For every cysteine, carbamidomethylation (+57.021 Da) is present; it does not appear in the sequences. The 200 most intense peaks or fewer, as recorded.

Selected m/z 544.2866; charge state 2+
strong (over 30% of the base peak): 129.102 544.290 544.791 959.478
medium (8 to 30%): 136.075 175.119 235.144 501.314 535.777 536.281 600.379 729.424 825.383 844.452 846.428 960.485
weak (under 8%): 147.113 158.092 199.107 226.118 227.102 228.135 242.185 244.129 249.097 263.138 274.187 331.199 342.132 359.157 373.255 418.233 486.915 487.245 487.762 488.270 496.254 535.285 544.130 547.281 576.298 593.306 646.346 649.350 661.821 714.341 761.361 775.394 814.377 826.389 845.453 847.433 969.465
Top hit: KDDEVQVVR
Estimated confidence: very high
Formula: C45H78N14O17 | Matched intensity: 61% | Bond coverage: 8 of 8 | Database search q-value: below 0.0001 | Residues whose order the peaks leave open: none
Ion assignments: 175.12 y1 +R, 274.19 y2 +V, 373.26 y3 +V, 501.31 y4 +Q, 600.38 y5 +V, 729.42 y6 +E, 844.45 y7 +D, 959.48 y8 +D, 244.13 b2 +KD, 359.16 b3 +D, 158.09 y1-17, 226.12 b2-18, 227.10 b2-17, 342.13 b3-17, 535.29 precursor-18^2, 535.78 precursor-17^2, 544.29 precursor^2, 228.14 VQ internal, 536.28 precursor-17^2 iso1, 544.79 precursor^2 iso1, 845.45 y7 iso1, 960.49 y8 iso1

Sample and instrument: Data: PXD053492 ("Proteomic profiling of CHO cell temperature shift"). Species: Cricetulus griseus. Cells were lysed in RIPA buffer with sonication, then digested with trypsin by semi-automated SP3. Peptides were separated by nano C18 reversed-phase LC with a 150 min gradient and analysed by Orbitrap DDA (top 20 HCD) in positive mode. Conditions of this sample: strain: CHO-K1 (monoclonal antibody producing); material: cells; medium: SFM-II; treatment: 37 °C (no shift). Protein cleavage by trypsin. Acquisition: HCD on Orbitrap Eclipse.